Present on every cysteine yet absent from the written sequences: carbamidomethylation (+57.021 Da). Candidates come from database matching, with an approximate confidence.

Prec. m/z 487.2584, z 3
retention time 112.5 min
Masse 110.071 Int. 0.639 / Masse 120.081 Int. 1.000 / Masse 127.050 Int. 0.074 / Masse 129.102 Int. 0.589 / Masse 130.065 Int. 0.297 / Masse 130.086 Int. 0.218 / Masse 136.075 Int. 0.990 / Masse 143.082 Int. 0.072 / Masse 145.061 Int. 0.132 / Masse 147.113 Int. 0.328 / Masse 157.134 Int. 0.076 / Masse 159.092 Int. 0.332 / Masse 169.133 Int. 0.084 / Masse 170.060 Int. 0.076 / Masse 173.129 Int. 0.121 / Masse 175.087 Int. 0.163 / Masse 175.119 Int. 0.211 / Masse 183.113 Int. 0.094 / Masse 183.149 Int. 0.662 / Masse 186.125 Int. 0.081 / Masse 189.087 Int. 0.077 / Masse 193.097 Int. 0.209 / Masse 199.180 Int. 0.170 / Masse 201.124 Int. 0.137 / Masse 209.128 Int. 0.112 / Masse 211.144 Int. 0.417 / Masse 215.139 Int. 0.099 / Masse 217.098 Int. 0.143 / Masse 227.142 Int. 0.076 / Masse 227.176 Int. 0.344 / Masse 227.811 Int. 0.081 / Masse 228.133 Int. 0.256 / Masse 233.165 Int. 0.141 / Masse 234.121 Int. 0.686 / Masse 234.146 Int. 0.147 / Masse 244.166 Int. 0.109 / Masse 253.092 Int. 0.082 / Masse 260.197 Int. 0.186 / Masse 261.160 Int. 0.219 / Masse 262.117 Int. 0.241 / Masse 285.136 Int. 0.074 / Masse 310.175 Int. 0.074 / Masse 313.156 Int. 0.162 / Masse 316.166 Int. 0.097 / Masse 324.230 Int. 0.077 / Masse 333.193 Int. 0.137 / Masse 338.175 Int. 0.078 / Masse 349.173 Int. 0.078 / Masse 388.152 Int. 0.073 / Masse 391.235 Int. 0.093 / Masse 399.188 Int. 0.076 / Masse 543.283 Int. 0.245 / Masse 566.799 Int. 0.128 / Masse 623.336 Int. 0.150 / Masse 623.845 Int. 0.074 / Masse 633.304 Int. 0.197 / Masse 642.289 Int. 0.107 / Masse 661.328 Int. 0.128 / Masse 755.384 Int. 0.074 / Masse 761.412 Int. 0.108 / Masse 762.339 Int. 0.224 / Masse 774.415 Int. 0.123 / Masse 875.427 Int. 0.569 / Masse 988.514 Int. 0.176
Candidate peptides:
1) NFIPLLEFHDSK (confidence 0.99)
Cleavages seen: 9 of 11
Protein: Nesprin-2 (Syne2, Q6ZWQ0)
Position in protein: 479-490
Protein's organism: Mus musculus
Observed mass: 1458.753 Da
Order taken from the database: N1-F2, F8-H9
Assignments:
Masse 110.071 Int. 0.639 <imm H> / Masse 120.081 Int. 1.000 <imm F> / Masse 127.050 Int. 0.074 <?> / Masse 129.102 Int. 0.589 <y1-H2O> / Masse 130.065 Int. 0.297 <?> / Masse 130.086 Int. 0.218 <y1-NH3> / Masse 136.075 Int. 0.990 <?> / Masse 143.082 Int. 0.072 <?> / Masse 145.061 Int. 0.132 <?> / Masse 147.113 Int. 0.328 <y1> / Masse 157.134 Int. 0.076 <?> / Masse 159.092 Int. 0.332 <?> / Masse 169.133 Int. 0.084 <?> / Masse 170.060 Int. 0.076 <?> / Masse 173.129 Int. 0.121 <?> / Masse 175.087 Int. 0.163 <y3 2+> / Masse 175.119 Int. 0.211 <?> / Masse 183.113 Int. 0.094 <?> / Masse 183.149 Int. 0.662 <?> / Masse 186.125 Int. 0.081 <?> / Masse 189.087 Int. 0.077 <?> / Masse 193.097 Int. 0.209 <?> / Masse 199.180 Int. 0.170 <?> / Masse 201.124 Int. 0.137 <?> / Masse 209.128 Int. 0.112 <?> / Masse 211.144 Int. 0.417 <?> / Masse 215.139 Int. 0.099 <?> / Masse 217.098 Int. 0.143 <?> / Masse 227.142 Int. 0.076 <?> / Masse 227.176 Int. 0.344 <?> / Masse 227.811 Int. 0.081 <?> / Masse 228.133 Int. 0.256 <?> / Masse 233.165 Int. 0.141 <?> / Masse 234.121 Int. 0.686 <a2> / Masse 234.146 Int. 0.147 <y2> / Masse 244.166 Int. 0.109 <?> / Masse 253.092 Int. 0.082 <?> / Masse 260.197 Int. 0.186 <?> / Masse 261.160 Int. 0.219 <?> / Masse 262.117 Int. 0.241 <b2> / Masse 285.136 Int. 0.074 <?> / Masse 310.175 Int. 0.074 <?> / Masse 313.156 Int. 0.162 <?> / Masse 316.166 Int. 0.097 <?> / Masse 324.230 Int. 0.077 <internal IPL> / Masse 333.193 Int. 0.137 <?> / Masse 338.175 Int. 0.078 <?> / Masse 349.173 Int. 0.078 <y3> / Masse 388.152 Int. 0.073 <?> / Masse 391.235 Int. 0.093 <?> / Masse 399.188 Int. 0.076 <?> / Masse 543.283 Int. 0.245 <y9 2+> / Masse 566.799 Int. 0.128 <?> / Masse 623.336 Int. 0.150 <?> / Masse 623.845 Int. 0.074 <?> / Masse 633.304 Int. 0.197 <y5> / Masse 642.289 Int. 0.107 <?> / Masse 661.328 Int. 0.128 <?> / Masse 755.384 Int. 0.074 <?> / Masse 761.412 Int. 0.108 <?> / Masse 762.339 Int. 0.224 <y6> / Masse 774.415 Int. 0.123 <?> / Masse 875.427 Int. 0.569 <y7> / Masse 988.514 Int. 0.176 <y8>

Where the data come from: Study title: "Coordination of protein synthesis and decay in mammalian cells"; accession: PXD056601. The analysed material came from Mus musculus. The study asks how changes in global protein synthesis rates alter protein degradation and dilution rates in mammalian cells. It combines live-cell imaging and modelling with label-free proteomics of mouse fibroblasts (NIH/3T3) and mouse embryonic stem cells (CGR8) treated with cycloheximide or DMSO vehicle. Digestion protease: trypsin. Instrument and fragmentation method: Orbitrap Exploris 480, HCD.